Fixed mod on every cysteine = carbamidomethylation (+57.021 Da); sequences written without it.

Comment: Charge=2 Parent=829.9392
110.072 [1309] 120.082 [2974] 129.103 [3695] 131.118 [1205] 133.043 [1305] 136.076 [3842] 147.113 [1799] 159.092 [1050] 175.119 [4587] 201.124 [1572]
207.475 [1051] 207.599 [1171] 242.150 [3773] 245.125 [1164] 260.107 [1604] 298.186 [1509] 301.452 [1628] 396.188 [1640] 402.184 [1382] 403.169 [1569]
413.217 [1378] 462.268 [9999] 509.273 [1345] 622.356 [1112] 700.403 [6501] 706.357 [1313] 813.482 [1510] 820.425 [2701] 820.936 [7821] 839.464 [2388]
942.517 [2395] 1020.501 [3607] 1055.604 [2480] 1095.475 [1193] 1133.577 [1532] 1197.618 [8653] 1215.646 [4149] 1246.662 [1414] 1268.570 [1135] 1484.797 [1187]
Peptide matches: {"[Formyl]-IRDLLAEGSVDSLSR": "very likely, 85%"}
Elemental formula: C69H119N21O26; Matched intensity: 51%; Bond coverage: 7 of 14; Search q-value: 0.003; Protein match: Serpin B6 (serpinb1l3, Q7T309); Organism: Danio rerio; Precursor neutral mass: 1657.864 Da
What each peak is: y4 (462.27); b11 (1197.62); prec-H2O++ (820.94); y1 (175.12); y10 (1020.50); y8 (820.43); b7 (839.46); b3-NH3 (396.19); int(SL) (201.12); y11 (1133.58); b2 (298.19); y12 (1246.66); b3 (413.22); b4-NH3 (509.27); y2-NH3 (245.13); b5-NH3 (622.36)

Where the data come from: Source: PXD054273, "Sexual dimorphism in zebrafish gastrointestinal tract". The origin of the sample is Danio rerio. Protease used: trypsin. Fragmentation by HCD; spectra measured on Q Exactive HF.